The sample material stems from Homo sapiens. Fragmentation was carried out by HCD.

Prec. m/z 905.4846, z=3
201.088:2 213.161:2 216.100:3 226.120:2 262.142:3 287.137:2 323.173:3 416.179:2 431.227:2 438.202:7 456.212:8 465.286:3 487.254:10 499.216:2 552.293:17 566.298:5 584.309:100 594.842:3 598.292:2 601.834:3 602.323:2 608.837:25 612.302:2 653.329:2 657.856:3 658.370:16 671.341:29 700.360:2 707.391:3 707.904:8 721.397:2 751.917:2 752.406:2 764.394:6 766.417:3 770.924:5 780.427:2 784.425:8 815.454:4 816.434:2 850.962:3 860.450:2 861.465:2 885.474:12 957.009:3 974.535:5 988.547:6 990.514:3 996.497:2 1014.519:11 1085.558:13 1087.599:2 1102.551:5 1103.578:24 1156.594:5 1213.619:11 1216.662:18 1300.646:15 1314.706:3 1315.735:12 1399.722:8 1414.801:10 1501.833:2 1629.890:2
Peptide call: LLTHPSDPLELVVSGAAETLSPPQN[Deamidated]K, 0.95
PTMs: deamidation on N25 | Chemical formula: C120H196N30O41 | Explained intensity: 86% | Backbone bonds with an ion: 18 of 25 | Organism: Homo sapiens | Precursor neutral mass: 2713.432 Da | Order not fixed by the main ion series: L1-H4, P5-D7, P23-Q24, N25-K26
Assigned peaks:
* 201.088 = int AE
* 213.161 = int LV
* 216.100 = int SGA
* 226.120 = int PQ
* 262.142 = y2
* 287.137 = int SGAA
* 323.173 = int PPQ
* 431.227 = b8^2+
* 438.202 = int PPQN[Deamidated]
* 465.286 = b4
* 487.254 = y4
* 552.293 = b10^2+
* 584.309 = y5
* 608.837 = b11^2+
* 653.329 = y6-H2O
* 658.370 = b12^2+
* 671.341 = y6
* 700.360 = y14^2+
* 707.904 = b13^2+
* 764.394 = b7
* 766.417 = y7-H2O
* 770.924 = b15-H2O^2+
* 784.425 = y7
* 815.454 = b16^2+
* 850.962 = b17^2+
* 885.474 = y8
* 957.009 = b19-H2O^2+
* 974.535 = b9
* 996.497 = y9-H2O
* 1014.519 = y9
* 1085.558 = y10
* 1103.578 = b10
* 1156.594 = y11
* 1213.619 = y12
* 1216.662 = b11
* 1300.646 = y13
* 1315.735 = b12
* 1399.722 = y14
* 1414.801 = b13
* 1501.833 = b14
* 1629.890 = b16